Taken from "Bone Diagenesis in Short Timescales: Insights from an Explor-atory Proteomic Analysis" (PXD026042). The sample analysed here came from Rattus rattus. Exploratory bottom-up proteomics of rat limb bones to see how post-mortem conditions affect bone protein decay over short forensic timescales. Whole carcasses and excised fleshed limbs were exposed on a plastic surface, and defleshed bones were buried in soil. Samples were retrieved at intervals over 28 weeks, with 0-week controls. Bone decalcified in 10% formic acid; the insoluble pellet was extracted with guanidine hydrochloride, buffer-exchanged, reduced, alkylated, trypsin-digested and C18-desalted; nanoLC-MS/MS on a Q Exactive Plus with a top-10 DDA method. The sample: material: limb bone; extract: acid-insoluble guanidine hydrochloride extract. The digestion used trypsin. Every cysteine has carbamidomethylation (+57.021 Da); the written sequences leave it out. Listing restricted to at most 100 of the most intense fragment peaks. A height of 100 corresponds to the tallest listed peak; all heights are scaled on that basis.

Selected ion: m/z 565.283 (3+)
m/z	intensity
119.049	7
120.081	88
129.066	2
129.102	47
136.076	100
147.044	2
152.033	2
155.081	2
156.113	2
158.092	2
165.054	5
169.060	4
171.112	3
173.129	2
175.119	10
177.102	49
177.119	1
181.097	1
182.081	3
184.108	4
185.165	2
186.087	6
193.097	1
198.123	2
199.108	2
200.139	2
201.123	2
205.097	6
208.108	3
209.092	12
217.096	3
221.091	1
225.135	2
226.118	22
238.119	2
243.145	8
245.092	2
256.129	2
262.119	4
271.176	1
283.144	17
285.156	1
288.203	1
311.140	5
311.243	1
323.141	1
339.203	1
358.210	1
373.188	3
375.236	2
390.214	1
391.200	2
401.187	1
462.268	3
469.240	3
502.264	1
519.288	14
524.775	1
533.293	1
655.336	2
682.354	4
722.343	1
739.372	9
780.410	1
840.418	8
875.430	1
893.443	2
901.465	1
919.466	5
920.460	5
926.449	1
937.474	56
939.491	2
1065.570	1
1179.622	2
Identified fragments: 136.076 = Y immonium, 120.081 = F immonium, 937.474 = y9, 177.102 = a2, 283.144 = internal FY-CO, 519.288 = y5, 175.119 = y1, 739.372 = y7, 243.145 = internal NK, 840.418 = y8, 205.097 = b2, 311.140 = internal FY, 919.466 = y9-H2O, 262.119 = internal FN, 682.354 = y6, 171.112 = internal PT-CO, 462.268 = y4, 469.240 = y9++, 375.236 = y3, 201.123 = internal SI, 1179.622 = y11, 158.092 = y1-NH3, 173.129 = internal SI-CO, 256.129 = internal PTG, 238.119 = internal PTG-H2O, 199.108 = internal PT, 655.336 = y12-NH3++, 181.097 = internal PT-H2O, 722.343 = y7-NH3, 271.176 = y2-NH3, 221.091 = internal GY, 533.293 = y10++, 193.097 = internal GY-CO, 1065.570 = y10, 288.203 = y2, 358.210 = y3-NH3, 502.264 = y5-NH3, 390.214 = internal FNK, 524.775 = y10-NH3++
First choice: GFYFNKPTGYGSSIR, 99%
Monoisotopic mass: 1692.8260 Da | Share of listed intensity explained: 73% | Backbone bonds with an ion: 12 of 14 | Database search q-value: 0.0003 | Protein: Insulin-like growth factor 1 (Igf1, P08025) | Residues: 70-84 | Precursor neutral mass: 1692.827 Da | Order taken from the database: G1-F2, Y3-F4